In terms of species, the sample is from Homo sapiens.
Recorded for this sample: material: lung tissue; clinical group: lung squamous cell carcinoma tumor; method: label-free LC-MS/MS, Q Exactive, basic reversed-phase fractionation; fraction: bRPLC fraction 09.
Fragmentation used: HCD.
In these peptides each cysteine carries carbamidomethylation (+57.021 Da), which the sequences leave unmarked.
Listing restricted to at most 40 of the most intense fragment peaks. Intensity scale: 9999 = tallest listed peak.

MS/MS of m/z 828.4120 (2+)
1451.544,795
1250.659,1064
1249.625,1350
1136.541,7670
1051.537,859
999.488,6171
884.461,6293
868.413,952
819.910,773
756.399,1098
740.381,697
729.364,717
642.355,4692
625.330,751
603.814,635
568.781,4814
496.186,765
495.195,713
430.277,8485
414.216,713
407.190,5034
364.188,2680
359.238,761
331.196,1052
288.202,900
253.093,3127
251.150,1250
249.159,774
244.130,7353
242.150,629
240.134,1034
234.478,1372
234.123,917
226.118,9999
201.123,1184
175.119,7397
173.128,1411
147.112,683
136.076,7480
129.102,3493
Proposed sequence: (carb)-SIYLHDQNPDAALR, probability 0.99
Modifications: carbamylation on the N-terminus
Precursor mass error: +1.9 ppm
Backbone bonds with an ion: 11 of 13
Source protein: Coatomer subunit epsilon (COPE, O14579)
Location: 125-138
Precursor neutral mass: 1654.809 Da
Order not fixed by the main ion series: S1-I2, P9-D10
Fragment ions: 226.118: b2-H2O, 430.277: y4, 1136.541: y10, 136.076: imm Y, 175.119: y1, 244.130: b2, 884.461: y8, 999.488: y9, 407.190: b3, 568.781: y10^2, 642.355: y6, 253.093: HD internal, 1249.625: y11, 251.150: LH internal, 756.399: y7, 288.202: y2, 819.910: p-NH3^2, 359.238: y3, 414.216: YLH internal, 495.195: HDQN internal